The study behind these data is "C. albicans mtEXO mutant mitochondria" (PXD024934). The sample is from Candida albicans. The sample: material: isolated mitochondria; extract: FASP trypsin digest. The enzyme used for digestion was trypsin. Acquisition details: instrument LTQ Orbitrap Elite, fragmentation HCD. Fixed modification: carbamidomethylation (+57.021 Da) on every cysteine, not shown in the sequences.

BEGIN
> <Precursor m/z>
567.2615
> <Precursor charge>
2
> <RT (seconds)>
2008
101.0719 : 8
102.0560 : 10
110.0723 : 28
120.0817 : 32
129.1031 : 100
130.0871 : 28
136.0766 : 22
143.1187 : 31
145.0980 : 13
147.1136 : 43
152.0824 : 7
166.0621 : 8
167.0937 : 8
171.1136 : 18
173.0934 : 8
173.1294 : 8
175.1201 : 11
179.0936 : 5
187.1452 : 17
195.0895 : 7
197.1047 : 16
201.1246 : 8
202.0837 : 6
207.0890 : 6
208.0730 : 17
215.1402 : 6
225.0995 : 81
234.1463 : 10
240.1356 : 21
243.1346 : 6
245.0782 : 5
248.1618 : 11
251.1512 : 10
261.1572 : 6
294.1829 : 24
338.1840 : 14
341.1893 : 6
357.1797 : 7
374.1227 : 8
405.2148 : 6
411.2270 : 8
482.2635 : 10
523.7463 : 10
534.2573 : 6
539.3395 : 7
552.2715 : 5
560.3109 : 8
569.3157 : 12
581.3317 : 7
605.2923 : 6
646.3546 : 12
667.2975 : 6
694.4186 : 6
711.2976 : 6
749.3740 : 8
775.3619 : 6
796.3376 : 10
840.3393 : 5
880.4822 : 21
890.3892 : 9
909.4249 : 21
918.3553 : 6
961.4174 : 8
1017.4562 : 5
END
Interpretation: SHLEDEEFK (prob. 0.99)
Chemical formula: C49H72N12O19; Mass error: +4.2 ppm; Explained intensity: 52%; Protein match: Glucose-6-phosphate 1-dehydrogenase (ZWF1, A0A1D8PEG2); Residues: 51-59; Residues the ladder does not order: none
Annotation: 147.1136 [y1], 294.1829 [y2], 552.2715 [y4], 667.2975 [y5], 796.3376 [y6], 909.4249 [y7], 523.7463 [y8^2], 225.0995 [b2], 338.1840 [b3], 711.2976 [b6], 840.3393 [b7], 129.1031 [y1-18], 130.0871 [y1-17], 405.2148 [y3-18], 534.2573 [y4-18], 207.0890 [b2-18], 197.1047 [a2], 374.1227 [internal EDE], 102.0560 [imm. E], 110.0723 [imm. H], 120.0817 [imm. F]